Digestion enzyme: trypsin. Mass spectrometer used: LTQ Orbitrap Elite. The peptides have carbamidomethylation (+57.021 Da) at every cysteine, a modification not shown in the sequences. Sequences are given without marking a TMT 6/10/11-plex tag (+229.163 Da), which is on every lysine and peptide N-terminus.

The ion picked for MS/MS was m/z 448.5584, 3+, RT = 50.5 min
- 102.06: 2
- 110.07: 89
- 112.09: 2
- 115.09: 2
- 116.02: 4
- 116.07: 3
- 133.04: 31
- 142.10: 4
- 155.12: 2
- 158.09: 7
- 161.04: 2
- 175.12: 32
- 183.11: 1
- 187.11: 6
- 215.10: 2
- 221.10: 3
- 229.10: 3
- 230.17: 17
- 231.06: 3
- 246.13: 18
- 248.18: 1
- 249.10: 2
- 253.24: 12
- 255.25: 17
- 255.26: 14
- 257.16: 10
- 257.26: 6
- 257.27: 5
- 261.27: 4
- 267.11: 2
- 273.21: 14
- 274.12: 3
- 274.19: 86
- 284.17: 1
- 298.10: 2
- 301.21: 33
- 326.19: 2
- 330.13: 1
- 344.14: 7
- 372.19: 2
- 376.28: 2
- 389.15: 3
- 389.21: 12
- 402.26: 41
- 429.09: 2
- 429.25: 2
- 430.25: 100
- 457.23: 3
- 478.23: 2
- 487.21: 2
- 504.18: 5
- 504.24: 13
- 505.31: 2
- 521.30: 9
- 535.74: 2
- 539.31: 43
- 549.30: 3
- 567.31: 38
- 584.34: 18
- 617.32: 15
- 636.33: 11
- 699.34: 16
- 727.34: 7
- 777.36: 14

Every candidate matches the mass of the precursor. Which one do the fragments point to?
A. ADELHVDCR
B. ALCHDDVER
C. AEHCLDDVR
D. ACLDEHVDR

C, that is, AEHCLDDVR. Series b and y, matched ions: 2 for A, 2 for B, 12 for C and 4 for D.

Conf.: firm, 99%
Annotation: E immonium (102.06) | H immonium (110.07) | R-NH3 immonium (112.09) | C(cam) immonium (133.04) | y1-NH3 (158.09) | y1 (175.12) | internal-DV-CO (187.11) | internal-DV (215.10) | whole tag (230.17) | internal-DD (231.06) | internal-CL-CO (246.13) | internal-EH-H2O (249.10) | y2-NH3 (257.16) | internal-EH (267.11) | a1 (273.21) | internal-CL (274.12) | y2 (274.19) | internal-HC (298.10) | b1 (301.21) | internal-DDV (330.13) | internal-LDD (344.14) | y3-NH3 (372.19) | internal-CLD (389.15) | y3 (389.21) | a2 (402.26) | b2 (430.25) | b6++ (478.23) | y4-NH3 (487.21) | internal-CLDD (504.18) | y4 (504.24) | b7++ (535.74) | a3 (539.31) | b3-H2O (549.30) | b3 (567.31) | y5 (617.32) | a4 (699.34) | b4 (727.34) | y6 (777.36)